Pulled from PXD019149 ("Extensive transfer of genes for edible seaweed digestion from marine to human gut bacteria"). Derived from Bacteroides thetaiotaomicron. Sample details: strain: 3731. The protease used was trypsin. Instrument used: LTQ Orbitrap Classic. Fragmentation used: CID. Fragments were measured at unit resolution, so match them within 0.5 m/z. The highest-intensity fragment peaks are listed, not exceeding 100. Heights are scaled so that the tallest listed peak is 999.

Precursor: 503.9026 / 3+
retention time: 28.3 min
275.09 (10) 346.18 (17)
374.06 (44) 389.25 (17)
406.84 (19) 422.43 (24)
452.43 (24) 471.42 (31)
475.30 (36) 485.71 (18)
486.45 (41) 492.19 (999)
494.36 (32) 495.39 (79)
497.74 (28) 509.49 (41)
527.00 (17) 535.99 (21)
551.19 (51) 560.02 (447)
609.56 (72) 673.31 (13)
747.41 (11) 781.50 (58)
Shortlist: {"EYVTNHNTEFQK": 0.99}
Modifications: none
Theoretical neutral mass: 1508.6896 Da
Mass error: -2.4 ppm
Order not fixed by the main ion series: E1-V3, H6-T8, E9-K12
Annotation:
374.06  b3-H2O
452.43  y7^2
475.30  b4-H2O
509.49  y8^2
551.19  y4
560.02  y9^2